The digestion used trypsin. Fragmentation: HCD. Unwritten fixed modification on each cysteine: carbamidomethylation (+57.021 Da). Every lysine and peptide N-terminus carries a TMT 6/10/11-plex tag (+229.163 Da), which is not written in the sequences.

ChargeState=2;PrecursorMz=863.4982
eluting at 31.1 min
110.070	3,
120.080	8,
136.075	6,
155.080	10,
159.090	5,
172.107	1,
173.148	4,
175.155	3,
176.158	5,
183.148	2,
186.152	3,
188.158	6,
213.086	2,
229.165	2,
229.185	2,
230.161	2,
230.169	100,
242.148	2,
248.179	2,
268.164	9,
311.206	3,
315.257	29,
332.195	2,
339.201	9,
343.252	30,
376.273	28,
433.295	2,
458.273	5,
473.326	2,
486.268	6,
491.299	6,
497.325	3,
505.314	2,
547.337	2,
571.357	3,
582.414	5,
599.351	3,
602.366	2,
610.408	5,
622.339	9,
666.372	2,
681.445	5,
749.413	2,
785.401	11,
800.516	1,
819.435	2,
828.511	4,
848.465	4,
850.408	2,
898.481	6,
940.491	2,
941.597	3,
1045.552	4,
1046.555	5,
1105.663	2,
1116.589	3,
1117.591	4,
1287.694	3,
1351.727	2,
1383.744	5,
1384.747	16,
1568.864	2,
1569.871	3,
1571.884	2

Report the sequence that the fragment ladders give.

The neutral mass of the precursor (m/z 863.4982, 2+) is 1724.982 Da.

In the y series, reading runs from the C-terminus and begins at water plus a proton (19.018):
y1 376.273: +357.255 = K(+229.16)
y2 491.299: +115.026 = D
y3 622.339: +131.040 = M
y4 785.401: +163.062 = Y
y5 898.481: +113.080 = L/I
y6 1045.552: +147.071 = F
y7 1116.589: +71.037 = A
y? 1383.744: +267.155 = residues not identified by this step
Difference between MH+ and the last y ion: 342.25 = L/I with the terminal +229.16

b-ion series, N-terminus onward, starting at 1.007 (a proton):
b1 343.252: +342.245 = L/I with the terminal +229.16
b3 497.325: +154.073 = maybe G + P; order not shown
b4 610.408: +113.083 = L/I
b5 681.445: +71.037 = A
b6 828.511: +147.066 = F
b7 941.597: +113.086 = L/I

Reading, N- to C-terminus: L{154.073}LAFLYMDK (unresolved stretches are given as masses). Mass does not tell L from I, so L stands for either.

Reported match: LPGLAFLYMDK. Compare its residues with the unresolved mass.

- PG: calculated 154.074, observed 154.073
Its calculated mass is 1724.994 Da, and the precursor gives 1724.982.

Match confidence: confident, 99%
Peak annotations: {"y1": 376.273, "y2": 491.299, "y3": 622.339, "y4": 785.401, "y5": 898.481, "y6": 1045.552, "y7": 1116.589, "y10": 1383.744, "b1": 343.252, "b3": 497.325, "b4": 610.408, "b5": 681.445, "b6": 828.511, "b7": 941.597, "a1": 315.257, "a4": 582.414, "a6": 800.516, "internal GLA": 242.148, "internal PGL": 268.164, "internal LAF": 332.195, "internal PGLA": 339.201, "internal PGLAF": 486.268, "internal PGLAFL": 599.351, "imm F": 120.080, "imm Y": 136.075, "whole tag": 230.169}